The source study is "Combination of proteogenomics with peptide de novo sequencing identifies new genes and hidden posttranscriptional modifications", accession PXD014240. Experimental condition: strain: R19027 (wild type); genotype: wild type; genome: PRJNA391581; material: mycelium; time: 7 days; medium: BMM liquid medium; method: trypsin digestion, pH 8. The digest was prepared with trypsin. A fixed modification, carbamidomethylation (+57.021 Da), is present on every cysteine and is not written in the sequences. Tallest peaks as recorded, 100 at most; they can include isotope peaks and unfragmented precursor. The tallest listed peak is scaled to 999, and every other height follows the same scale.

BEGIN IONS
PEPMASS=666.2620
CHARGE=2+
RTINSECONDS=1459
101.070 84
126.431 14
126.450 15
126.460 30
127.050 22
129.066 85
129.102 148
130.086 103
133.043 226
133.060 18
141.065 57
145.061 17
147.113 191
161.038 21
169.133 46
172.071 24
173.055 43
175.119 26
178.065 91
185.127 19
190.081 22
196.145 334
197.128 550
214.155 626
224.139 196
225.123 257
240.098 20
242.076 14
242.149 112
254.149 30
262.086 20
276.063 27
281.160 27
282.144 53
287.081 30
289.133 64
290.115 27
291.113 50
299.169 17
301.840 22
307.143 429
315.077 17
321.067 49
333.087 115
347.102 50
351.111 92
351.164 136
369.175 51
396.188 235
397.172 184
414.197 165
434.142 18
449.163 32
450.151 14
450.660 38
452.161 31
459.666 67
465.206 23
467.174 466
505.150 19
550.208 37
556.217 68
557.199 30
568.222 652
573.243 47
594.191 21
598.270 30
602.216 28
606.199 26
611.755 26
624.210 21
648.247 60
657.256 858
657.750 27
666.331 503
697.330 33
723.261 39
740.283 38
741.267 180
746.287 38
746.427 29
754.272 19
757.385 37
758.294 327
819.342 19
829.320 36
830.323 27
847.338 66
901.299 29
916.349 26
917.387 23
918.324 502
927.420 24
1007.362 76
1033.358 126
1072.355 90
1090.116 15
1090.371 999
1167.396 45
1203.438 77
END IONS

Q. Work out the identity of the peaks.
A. y1 = 147.113, y2 = 307.143, y3 = 467.174, y4 = 568.222, y5 = 758.294, y6 = 918.324, y6(2+) = 459.666, y7 = 1033.358, y8 = 1090.371, b2 = 242.149, b3 = 299.169, b4 = 414.197, y1-H2O = 129.102, y1-NH3 = 130.086, y2-H2O = 289.133, y2-NH3 = 290.115, y3-H2O = 449.163, y3-NH3 = 450.151, y4-H2O = 550.208, y5-H2O = 740.283, y5-NH3 = 741.267, y6-NH3 = 901.299, y6-H2O(2+) = 450.660, y8-H2O = 1072.355, b2-H2O = 224.139, b2-NH3 = 225.123, b3-H2O = 281.160, b3-NH3 = 282.144, b4-H2O = 396.188, b4-NH3 = 397.172, b5-H2O = 556.217, b5-NH3 = 557.199, b6-H2O = 746.287, b7-H2O = 847.338, b8-H2O = 1007.362, b9-H2O = 1167.396, a1 = 101.070, a2 = 214.155, precursor-H2O(2+) = 657.256, int GD-CO = 145.061, int GD = 173.055, int TC = 262.086, int DC = 276.063, int CC = 321.067, int GDC = 333.087, int CW[Trp->Kynurenin] = 351.111, int CW[Trp->Kynurenin]T = 452.161, imm(C(cam)) = 133.043

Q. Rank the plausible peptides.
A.
* QLGDCW[Trp->Kynurenin]TCCK [probable]

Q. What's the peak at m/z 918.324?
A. m/z 918.324 corresponds to y6, i.e. the last 6 residues (CWTCCK), charge 1+.

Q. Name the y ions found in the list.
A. y1, y2, y3, y4, y5, y6, y7 and y8.